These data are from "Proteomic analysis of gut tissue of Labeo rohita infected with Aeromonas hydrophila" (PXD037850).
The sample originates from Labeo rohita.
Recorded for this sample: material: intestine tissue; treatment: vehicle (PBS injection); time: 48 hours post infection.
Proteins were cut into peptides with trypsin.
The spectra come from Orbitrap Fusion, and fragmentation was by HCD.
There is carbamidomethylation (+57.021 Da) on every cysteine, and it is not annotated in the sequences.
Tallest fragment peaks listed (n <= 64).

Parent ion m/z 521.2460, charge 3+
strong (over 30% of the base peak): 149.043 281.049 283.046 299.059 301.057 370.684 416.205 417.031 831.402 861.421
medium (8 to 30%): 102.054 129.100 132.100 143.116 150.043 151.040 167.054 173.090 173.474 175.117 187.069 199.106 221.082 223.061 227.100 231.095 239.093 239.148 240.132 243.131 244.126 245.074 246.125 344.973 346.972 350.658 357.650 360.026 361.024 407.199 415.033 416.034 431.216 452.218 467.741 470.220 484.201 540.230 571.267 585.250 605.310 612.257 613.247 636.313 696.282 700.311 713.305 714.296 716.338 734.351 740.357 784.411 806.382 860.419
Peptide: QKEDETPEDKTEL
Est. probability: 90%
Modifications: none
Calculated mass: 1560.7155 Da
Precursor mass error: +0.4 ppm
Share of listed intensity explained: 29%
Bonds covered: 4 of 12
From protein: Endoplasmic reticulum resident protein 27 (H4Q32_011624, A0ABQ8MJW8)
Position in protein: 461-473
Taxon: Labeo rohita
Stretches of unproven order: Q1-T6, D9-E12
Ions assigned: E immonium 102.054, y1 132.100, b2-H2O 239.148, b2-NH3 240.132, y2-H2O 243.131, b6-NH3++ 357.650, y7-H2O++ 407.199, y7++ 416.205, PEDK internal 470.220, b4-NH3 484.201, PEDKT internal 571.267, y5 605.310, b5-H2O 612.257, b5-NH3 613.247, PEDKTE internal 700.311, b6-H2O 713.305, y6-H2O 716.338, y6 734.351, y7 831.402